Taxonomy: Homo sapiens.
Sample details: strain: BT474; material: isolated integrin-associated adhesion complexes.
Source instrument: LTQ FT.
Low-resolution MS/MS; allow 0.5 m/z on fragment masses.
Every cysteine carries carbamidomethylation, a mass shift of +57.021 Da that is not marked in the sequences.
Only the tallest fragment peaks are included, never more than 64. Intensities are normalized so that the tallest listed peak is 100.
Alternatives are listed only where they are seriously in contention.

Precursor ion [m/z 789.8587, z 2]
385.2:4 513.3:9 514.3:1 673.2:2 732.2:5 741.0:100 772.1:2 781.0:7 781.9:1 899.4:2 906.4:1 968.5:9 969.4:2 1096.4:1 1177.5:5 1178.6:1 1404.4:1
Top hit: RLDQCPES[Phospho]PLQR 99%
Formula: C61H104N21O24PS
Cleavages seen: 3 of 11
Source protein: Keratinocyte proline-rich protein (KPRP, Q5T749)
Protein's organism: Homo sapiens
Order not fixed by the main ion series: R1-D3, Q4-C5, P6-E7, S8-R12
Ions assigned: y(7)+ = 906.4; b(3)+ = 385.2; b(7)+ = 899.4; y(9)-H3PO4+ = 1096.4; y(9)-NH3+ = 1177.5; b(10)-H3PO4+ = 1178.6; y(4)+ or b(4)+ = 513.3; y(8)-H3PO4+ or b(8)-H3PO4+ = 968.5; prec-H3PO4++ = 741.0; prec-H2O++ = 781.0